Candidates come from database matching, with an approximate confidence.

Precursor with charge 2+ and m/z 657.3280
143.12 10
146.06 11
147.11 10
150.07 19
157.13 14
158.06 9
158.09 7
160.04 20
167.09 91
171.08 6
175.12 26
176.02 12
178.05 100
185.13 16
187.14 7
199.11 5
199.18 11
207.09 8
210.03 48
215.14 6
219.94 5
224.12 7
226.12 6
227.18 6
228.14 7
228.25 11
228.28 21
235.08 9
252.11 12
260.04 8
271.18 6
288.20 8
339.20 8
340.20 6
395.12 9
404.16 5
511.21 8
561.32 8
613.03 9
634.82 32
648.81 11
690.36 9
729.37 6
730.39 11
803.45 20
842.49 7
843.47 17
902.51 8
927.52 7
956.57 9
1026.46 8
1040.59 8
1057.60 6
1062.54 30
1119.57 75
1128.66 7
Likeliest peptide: (+57.02)-HGC(+57.02)VIEC(+57.02)LLR
Posterior probability: 0.55
Other possibilities: H(+57.02)GC(+57.02)VIEC(+57.02)LLR, probability 0.35
These differ only in where the modification sits.
Source protein: Pheromone-binding protein Gp-9-like (LOC112456893, A0A6J1Q018)
Marked peaks (first sequence): 175.12 y1; 288.20 y2; 561.32 y4; 690.36 y5; 803.45 y6; 902.51 y7; 1062.54 y8; 1119.57 y9; 252.11 b2; 511.21 b4; 1026.46 b8; 158.09 y1-NH3; 271.18 y2-NH3; 167.09 a1; 224.12 a2; 648.81 precursor-NH3++

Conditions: The biological material was derived from Temnothorax nylanderi. The sample was digested using trypsin. The measurements used Q Exactive HF as the mass spectrometer and HCD for fragmentation.